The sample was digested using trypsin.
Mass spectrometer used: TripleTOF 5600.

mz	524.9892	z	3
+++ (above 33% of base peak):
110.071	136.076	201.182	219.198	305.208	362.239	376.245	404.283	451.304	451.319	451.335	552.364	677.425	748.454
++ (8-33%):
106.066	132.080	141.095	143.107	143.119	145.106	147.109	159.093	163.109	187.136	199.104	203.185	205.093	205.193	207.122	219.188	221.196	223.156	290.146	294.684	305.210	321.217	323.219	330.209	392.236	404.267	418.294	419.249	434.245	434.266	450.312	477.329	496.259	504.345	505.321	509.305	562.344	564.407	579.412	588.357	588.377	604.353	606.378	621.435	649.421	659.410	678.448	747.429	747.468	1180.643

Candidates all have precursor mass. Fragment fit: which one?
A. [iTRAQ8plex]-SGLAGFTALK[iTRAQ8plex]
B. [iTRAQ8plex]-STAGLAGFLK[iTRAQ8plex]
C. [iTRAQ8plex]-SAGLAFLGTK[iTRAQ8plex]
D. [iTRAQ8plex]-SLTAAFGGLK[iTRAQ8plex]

D. The b and y ions that match come to 3 for A, 3 for B, 2 for C and 8 for D.

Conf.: almost certain, 99%
Ion assignments: 451.319 -> y1, 564.407 -> y2, 621.435 -> y3, 678.448 -> y4, 505.321 -> b2, 606.378 -> b3, 677.425 -> b4, 748.454 -> b5, 588.357 -> b3-H2O, 659.410 -> b4-H2O, 477.329 -> a2, 649.421 -> a4